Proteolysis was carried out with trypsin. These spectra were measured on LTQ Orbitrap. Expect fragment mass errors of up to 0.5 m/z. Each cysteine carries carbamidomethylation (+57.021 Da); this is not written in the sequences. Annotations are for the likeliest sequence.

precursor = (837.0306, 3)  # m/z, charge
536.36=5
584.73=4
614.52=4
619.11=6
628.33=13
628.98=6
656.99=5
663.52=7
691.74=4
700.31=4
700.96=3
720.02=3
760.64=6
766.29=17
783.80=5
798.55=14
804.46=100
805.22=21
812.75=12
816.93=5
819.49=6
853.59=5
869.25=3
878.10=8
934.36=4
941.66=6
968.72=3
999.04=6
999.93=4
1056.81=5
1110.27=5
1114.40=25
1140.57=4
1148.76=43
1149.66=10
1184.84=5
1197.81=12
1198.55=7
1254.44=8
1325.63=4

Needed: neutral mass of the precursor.
Neutral mass: 2508.070 Da; formula: (m/z − 1.00728) × 3.

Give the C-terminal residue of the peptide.
It is proline (P).

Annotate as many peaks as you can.
mz,ion
804.46,parent-H3PO4+++
1148.76,b22-H3PO4++
1114.40,b21++
766.29,b22-H3PO4+++
1197.81,b22++ or y10
812.75,y14++ or b16++
663.52,y12++
941.66,b18++
999.04,b19++
1056.81,b20++
1184.84,b11
656.99,b13++
536.36,b10++
1325.63,y12
720.02,y13++

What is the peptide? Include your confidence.
RQGSGGVWGWLAGSPQEKDDDS[+79.9663]P - very likely

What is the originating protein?
Acyl-CoA-binding domain-containing protein 4 (ACBP4, Q9MA55), residues 646 to 668; the same sequence is also encoded elsewhere (other genes: 3).

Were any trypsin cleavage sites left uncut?
2, after R1 and K18.

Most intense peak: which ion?
m/z 804.46, ion parent-H3PO4+++, the whole peptide after loss of phosphoric acid.